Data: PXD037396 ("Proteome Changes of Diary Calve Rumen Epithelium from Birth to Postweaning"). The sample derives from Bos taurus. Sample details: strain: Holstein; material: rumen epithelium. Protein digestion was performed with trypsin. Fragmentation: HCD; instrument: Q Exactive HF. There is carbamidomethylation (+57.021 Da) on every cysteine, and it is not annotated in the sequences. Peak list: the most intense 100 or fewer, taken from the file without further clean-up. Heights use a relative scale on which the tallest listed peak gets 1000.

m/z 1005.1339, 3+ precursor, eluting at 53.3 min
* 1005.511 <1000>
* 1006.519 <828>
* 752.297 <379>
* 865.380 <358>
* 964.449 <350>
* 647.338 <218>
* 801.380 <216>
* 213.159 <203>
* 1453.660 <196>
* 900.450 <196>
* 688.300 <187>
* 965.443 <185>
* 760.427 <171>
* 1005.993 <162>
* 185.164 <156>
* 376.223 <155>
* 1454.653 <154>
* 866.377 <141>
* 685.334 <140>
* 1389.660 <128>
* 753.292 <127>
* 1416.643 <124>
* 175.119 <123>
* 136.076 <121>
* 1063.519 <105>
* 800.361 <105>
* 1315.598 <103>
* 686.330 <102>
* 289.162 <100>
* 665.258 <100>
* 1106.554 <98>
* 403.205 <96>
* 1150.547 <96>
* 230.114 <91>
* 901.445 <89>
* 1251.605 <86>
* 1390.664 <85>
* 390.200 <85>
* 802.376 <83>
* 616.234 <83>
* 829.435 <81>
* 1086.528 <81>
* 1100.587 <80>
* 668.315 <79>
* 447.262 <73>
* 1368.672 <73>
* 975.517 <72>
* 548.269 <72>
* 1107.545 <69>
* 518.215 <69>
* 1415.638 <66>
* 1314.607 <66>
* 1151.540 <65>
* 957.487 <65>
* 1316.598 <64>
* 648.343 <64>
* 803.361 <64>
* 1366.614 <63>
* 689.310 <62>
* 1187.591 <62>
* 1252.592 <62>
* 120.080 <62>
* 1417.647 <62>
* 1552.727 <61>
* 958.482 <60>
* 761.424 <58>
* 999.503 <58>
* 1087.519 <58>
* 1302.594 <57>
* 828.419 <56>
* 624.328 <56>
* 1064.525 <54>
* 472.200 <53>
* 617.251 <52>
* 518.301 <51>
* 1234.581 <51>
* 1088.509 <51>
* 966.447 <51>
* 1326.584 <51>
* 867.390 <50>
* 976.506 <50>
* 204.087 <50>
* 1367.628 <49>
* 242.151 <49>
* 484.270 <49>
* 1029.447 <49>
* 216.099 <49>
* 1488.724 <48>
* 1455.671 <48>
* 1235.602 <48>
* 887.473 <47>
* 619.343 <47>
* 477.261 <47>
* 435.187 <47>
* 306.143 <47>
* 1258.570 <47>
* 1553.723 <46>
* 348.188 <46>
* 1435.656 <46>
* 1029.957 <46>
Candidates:
  MGPSNVVPGDSMQLAITGGN[Deamidated]EEGFFTTQK (0.85)
Molecular formula: C129H201N33O46S2
Error: -1.5 ppm
Intensity explained: 11%
Protein match: Fibulin-1 (FBLN1, A0AAA9TLZ1)
Taxon: Bos taurus
Observed mass: 3012.380 Da
Residues the ladder does not order: M1-V7, P8-I16, G19-N20, G23-F24, T27-K29
Ion assignments: 120.080 Imm-F, 376.223 y3, 477.261 y4, 624.328 y5, 668.315 b7-17, 685.334 b7, 828.419 y7, 957.487 y8, 958.482 y8 M+1, 1086.528 y9, 1258.570 y11, 1315.598 y12, 1316.598 y12 M+1, 1416.643 y13, 1417.647 y13 M+1